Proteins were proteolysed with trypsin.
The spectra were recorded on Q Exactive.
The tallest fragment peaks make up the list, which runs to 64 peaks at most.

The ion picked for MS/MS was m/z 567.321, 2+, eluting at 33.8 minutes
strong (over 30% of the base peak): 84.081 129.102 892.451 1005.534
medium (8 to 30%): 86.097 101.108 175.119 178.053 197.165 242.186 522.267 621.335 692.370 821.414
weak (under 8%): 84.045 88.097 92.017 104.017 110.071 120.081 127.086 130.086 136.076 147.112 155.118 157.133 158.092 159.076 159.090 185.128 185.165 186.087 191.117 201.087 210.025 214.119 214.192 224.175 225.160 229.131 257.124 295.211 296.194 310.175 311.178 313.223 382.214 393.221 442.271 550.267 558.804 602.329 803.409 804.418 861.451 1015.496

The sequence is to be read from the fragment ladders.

The 2+ precursor ion, m/z 567.321, has neutral mass 1132.627 Da.

The y-ion series, read from the C-terminus, with a start of 19.018 (water plus a proton):
y1 175.119: +156.101 = R
y3 393.221: +218.102 = a gap consistent with A + F
y4 522.267: +129.046 = E
y5 621.335: +99.068 = V
y6 692.370: +71.035 = A
y7 821.414: +129.044 = E
y8 892.451: +71.037 = A
y9 1005.534: +113.083 = L/I
Going from the last y ion to the whole peptide (MH+): 128.10 = K

b-ion ladder, read starting at the N-terminus, from a single proton (1.007):
b2 242.186: +241.179 = a gap consistent with K + L/I
b3 313.223: +71.037 = A

Putting the steps together: KLAEAVE<218.102>R. This is not a full sequence. L stands for leucine or isoleucine, which have the same mass.

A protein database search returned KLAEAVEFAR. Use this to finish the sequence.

218.102 = FA (calculated 218.106)
Its calculated mass is 1132.624 Da, and the precursor gives 1132.627.

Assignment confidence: very high
Ion assignments:
* 175.119 = y1
* 393.221 = y3
* 522.267 = y4
* 621.335 = y5
* 692.370 = y6
* 821.414 = y7
* 892.451 = y8
* 1005.534 = y9
* 242.186 = b2
* 313.223 = b3
* 158.092 = y1-17
* 229.131 = y2-17
* 803.409 = y7-18
* 224.175 = b2-18
* 225.160 = b2-17
* 295.211 = b3-18
* 296.194 = b3-17
* 101.108 = a1
* 214.192 = a2
* 558.804 = parent-17(2+)
* 157.133 = int. LA-28
* 185.128 = int. LA
* 201.087 = int. AE
* 84.045 = E-18 immonium
* 84.081 = K-17 immonium
* 86.097 = L/I immonium
* 120.081 = F immonium